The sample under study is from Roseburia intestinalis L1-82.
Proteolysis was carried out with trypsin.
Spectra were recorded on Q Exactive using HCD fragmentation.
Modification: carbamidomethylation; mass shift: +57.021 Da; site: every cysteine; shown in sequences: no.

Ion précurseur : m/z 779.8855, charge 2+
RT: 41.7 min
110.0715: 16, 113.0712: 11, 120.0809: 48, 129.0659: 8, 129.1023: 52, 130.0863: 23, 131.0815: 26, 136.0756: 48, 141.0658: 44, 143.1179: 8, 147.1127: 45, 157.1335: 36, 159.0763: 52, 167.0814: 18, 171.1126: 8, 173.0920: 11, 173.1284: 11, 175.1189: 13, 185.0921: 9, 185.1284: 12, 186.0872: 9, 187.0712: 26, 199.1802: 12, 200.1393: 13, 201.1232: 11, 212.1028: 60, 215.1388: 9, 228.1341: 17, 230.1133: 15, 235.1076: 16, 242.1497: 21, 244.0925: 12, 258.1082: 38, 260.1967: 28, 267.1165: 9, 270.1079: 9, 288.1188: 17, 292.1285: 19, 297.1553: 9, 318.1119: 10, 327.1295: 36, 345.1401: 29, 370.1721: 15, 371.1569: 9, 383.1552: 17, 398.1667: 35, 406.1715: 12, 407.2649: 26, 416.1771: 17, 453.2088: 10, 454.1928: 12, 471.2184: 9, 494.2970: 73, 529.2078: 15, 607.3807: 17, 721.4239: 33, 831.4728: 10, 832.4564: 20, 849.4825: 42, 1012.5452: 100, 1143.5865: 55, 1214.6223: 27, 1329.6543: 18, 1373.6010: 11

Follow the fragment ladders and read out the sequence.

The precursor sits at m/z 779.8855 with charge 2+, so the neutral mass is 1557.756 Da.

y ladder from the C-terminus, baseline water + proton = 19.018:
y1 147.1127: +128.0949 = K
y2 260.1967: +113.0840 = L/I
y3 407.2649: +147.0682 = F
y4 494.2970: +87.0321 = S
y5 607.3807: +113.0837 = L/I
y6 721.4239: +114.0432 = N
y7 849.4825: +128.0586 = Q
y8 1012.5452: +163.0627 = Y
y9 1143.5865: +131.0413 = M
y10 1214.6223: +71.0358 = A
y11 1329.6543: +115.0320 = D
How far from the last y ion to MH+? 229.11 = a gap, perhaps Q + T

The b series is read from the N-terminus and starts from a proton (1.007):
b2 159.0763: +158.0690 = a gap, perhaps A + S, or G + T
b3 230.1133: +71.0370 = A
b4 345.1401: +115.0268 = D
b5 416.1771: +71.0370 = A

That gives <158.0690>ADAMYQNLSFLK; these steps do not settle the rest. Mass does not tell L from I, so L stands for either.

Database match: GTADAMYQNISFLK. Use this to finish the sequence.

GT weighs 158.069, for the gap of 158.0690.
The whole peptide comes to 1557.750 Da, against 1557.756 measured.

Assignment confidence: near certain, 99%
Peaks accounted for: 120.08 (immonium F), 129.10 (y1-H2O), 130.09 (y1-NH3), 131.08 (a2), 136.08 (immonium Y), 141.07 (b2-H2O), 147.11 (y1), 159.08 (b2), 173.09 (int TA), 173.13 (int IS-CO), 187.07 (int AD), 200.14 (int NI-CO), 201.12 (int IS), 212.10 (b3-H2O), 228.13 (int NI), 230.11 (b3), 235.11 (int SF), 258.11 (int ADA), 260.20 (y2), 270.11 (int TAD-H2O), 288.12 (int TAD), 292.13 (int YQ), 318.11 (int DAM), 327.13 (b4-H2O), 345.14 (b4), 398.17 (b5-H2O), 406.17 (int YQN), 407.26 (y3), 416.18 (b5), 494.30 (y4), 529.21 (b6-H2O), 607.38 (y5), 721.42 (y6), 831.47 (y7-H2O), 832.46 (y7-NH3), 849.48 (y7), 1012.55 (y8), 1143.59 (y9), 1214.62 (y10), 1329.65 (y11)